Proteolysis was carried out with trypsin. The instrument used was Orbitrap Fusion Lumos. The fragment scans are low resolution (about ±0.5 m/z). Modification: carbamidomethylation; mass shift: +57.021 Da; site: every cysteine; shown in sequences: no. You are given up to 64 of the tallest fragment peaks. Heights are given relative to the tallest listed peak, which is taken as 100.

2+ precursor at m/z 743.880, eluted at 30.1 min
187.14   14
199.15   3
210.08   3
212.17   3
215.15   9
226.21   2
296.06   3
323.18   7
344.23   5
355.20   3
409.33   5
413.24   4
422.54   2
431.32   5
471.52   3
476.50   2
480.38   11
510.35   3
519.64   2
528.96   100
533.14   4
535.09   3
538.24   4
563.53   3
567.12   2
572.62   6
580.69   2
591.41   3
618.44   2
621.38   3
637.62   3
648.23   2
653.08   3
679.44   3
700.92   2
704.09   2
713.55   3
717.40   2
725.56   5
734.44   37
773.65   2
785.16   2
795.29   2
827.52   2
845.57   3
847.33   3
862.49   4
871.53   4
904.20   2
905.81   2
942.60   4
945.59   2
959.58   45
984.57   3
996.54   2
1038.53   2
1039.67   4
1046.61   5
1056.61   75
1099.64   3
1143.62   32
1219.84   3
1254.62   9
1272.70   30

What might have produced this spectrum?
TLESPPQPVESFR (99%)

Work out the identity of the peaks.
a2 (187.14), b2 (215.15), b3 (344.23), y3 (409.33), b4-H2O (413.24), b4 (431.32), y8²⁺ (480.38), b5-H2O (510.35), y9²⁺ (528.96), y4 (538.24), y6-NH3 (717.40), y6 (734.44), y7-NH3 (845.57), y7 (862.49), y8-NH3 (942.60), y8 (959.58), y9-H2O (1038.53), y9 (1056.61), y10 (1143.62), y11-H2O (1254.62), y11 (1272.70)

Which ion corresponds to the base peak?
The ion y9²⁺ gives the peak at m/z 528.96; it corresponds to the last 9 residues (PPQPVESFR), charge 2+.

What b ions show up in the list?
b2, b3 and b4.

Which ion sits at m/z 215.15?
That peak, m/z 215.15, is b2: the first 2 residues (TL), charge 1+.